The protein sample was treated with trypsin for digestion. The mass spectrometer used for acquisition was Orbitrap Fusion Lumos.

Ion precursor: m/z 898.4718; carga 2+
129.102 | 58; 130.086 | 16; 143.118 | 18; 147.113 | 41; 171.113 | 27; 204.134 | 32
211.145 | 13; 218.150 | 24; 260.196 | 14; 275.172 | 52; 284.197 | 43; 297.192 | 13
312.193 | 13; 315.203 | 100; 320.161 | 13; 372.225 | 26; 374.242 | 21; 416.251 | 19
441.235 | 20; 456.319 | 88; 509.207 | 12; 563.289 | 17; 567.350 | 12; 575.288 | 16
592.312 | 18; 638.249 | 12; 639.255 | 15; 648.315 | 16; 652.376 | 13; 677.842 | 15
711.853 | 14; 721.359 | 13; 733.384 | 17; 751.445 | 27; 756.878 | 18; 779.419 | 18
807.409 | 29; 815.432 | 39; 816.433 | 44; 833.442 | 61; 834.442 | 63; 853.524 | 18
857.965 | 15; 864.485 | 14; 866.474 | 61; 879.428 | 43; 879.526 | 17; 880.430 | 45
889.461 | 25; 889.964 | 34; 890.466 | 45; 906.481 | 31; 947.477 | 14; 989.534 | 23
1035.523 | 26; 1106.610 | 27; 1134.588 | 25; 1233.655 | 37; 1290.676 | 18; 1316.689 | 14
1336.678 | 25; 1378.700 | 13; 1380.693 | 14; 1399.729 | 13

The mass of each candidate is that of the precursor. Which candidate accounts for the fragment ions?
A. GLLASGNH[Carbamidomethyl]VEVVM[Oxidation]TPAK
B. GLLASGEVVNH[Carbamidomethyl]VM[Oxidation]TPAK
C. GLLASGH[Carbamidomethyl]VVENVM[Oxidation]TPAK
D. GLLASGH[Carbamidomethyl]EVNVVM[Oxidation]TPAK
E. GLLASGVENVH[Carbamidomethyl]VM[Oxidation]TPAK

It's A: GLLASGNH[Carbamidomethyl]VEVVM[Oxidation]TPAK.

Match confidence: strong
Ion assignments:
mz,ion
129.102,y1-H2O
130.086,y1-NH3
143.118,a2
147.113,y1
171.113,b2
218.150,y2
284.197,b3
297.192,y3-H2O
315.203,y3
416.251,y4
563.289,y5
592.312,y10^2
677.842,y12^2
721.359,y13^2
756.878,y14^2
779.419,a8
807.409,b8
866.474,parent-CH4SO^2
889.461,parent-H2O^2
889.964,parent-NH3^2
890.466,y8
906.481,b9
989.534,y9
1035.523,b10
1134.588,b11
1233.655,b12
1290.676,y12-CH4SO
1316.689,b13-CH4SO
1336.678,y12-H2O
1380.693,b13